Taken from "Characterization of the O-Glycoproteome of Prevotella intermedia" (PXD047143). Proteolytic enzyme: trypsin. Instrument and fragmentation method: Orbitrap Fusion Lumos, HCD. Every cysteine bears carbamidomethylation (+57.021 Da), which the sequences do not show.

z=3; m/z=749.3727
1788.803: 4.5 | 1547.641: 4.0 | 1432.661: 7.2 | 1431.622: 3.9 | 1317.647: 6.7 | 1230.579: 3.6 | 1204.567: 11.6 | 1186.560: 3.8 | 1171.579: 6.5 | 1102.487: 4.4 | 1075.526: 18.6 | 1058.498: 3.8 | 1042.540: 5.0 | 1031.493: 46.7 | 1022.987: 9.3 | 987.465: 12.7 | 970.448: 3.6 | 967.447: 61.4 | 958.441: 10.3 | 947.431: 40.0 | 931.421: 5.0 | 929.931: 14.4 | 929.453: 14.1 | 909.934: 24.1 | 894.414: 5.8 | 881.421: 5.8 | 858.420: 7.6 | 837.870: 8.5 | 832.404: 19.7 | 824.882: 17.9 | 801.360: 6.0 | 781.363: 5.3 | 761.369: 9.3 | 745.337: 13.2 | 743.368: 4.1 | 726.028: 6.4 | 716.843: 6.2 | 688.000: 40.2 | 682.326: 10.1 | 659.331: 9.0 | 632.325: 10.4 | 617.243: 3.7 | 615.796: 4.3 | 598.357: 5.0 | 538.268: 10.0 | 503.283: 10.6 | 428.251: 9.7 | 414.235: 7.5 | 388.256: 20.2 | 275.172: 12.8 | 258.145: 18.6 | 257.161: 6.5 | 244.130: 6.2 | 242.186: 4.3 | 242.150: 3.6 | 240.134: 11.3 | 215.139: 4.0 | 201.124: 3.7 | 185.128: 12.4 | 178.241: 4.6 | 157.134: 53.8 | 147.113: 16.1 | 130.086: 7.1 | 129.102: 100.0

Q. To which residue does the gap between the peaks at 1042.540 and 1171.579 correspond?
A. The spacing of 129.039 matches glutamate (E), whose residue mass is 129.043.

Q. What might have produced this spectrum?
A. AIKDGLSEDLEKDAEEDLQK
P(correct): 99%
Alternatives: -

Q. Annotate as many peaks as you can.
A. y(1)-H2O = 129.102; y(1)-NH3 = 130.086; y(1) = 147.113; a(2) = 157.134; b(2) = 185.128; internal LS = 201.124; internal LQ = 242.150; internal IK = 242.186; internal KD = 244.130; y(2)-H2O = 257.161; y(2)-NH3 = 258.145; y(2) = 275.172; y(3) = 388.256; internal IKDG = 414.235; b(4) = 428.251; y(4) = 503.283; y(9)^2+ = 538.268; b(6) = 598.357; y(5) = 632.325; y(11)^2+ = 659.331; y(18)^3+ = 688.000; y(12)^2+ = 716.843; b(14)^2+ = 743.368; y(6) = 761.369; y(13)^2+ = 781.363; y(14)^2+ = 824.882; y(7) = 832.404; y(15)^2+ = 881.421; y(16)^2+ = 909.934; b(9) = 929.453; b(17)^2+ = 929.931; y(8) = 947.431; y(17)-H2O^2+ = 958.441; y(17)^2+ = 967.447; y(18)-NH3^2+ = 1022.987; y(18)^2+ = 1031.493; b(10) = 1042.540; y(9)-NH3 = 1058.498; y(9) = 1075.526; b(11) = 1171.579; y(10)-H2O = 1186.560; y(10) = 1204.567; y(11) = 1317.647